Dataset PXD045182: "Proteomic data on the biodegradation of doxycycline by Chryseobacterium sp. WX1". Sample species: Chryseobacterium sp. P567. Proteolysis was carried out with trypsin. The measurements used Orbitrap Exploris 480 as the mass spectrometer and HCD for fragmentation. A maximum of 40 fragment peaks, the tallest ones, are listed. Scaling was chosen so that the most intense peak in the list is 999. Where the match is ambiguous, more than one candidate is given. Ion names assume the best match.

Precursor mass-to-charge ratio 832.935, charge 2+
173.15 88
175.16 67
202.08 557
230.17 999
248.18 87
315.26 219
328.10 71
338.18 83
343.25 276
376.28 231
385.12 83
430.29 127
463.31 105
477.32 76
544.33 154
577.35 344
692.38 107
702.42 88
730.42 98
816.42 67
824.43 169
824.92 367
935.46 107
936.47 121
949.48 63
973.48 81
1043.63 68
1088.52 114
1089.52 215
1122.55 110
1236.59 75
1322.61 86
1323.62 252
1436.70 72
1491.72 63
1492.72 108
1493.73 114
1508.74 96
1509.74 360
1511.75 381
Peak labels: 376.28: y1 | 463.31: y2 | 577.35: y3 | 692.38: y4 | 935.46: y6 | 1322.61: y9 | 343.25: b1 | 430.29: b2 | 544.33: b3 | 1088.52: b7 | 315.26: a1 | 824.43: prec-NH3^2 | 230.17: whole tag | 936.47: y6+i
Sequence: [+229.1629]-ISNWNEDNSK[+229.1629]
Posterior probability: 99%
Mods: a TMT 6/10/11-plex tag on the N-terminus and a TMT 6/10/11-plex tag on K10; Elemental formula: C66[13C]8H115N17[15N]2O24; Calculated mass: 1663.8571 Da; Cleavages seen: 8 of 9; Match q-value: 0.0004; Protein match: S9 family peptidase (EU348_11230, A0A411DMX8); Location: 229-238; Termini: one end was not made by the enzyme; Residues the ladder does not order: N5-E6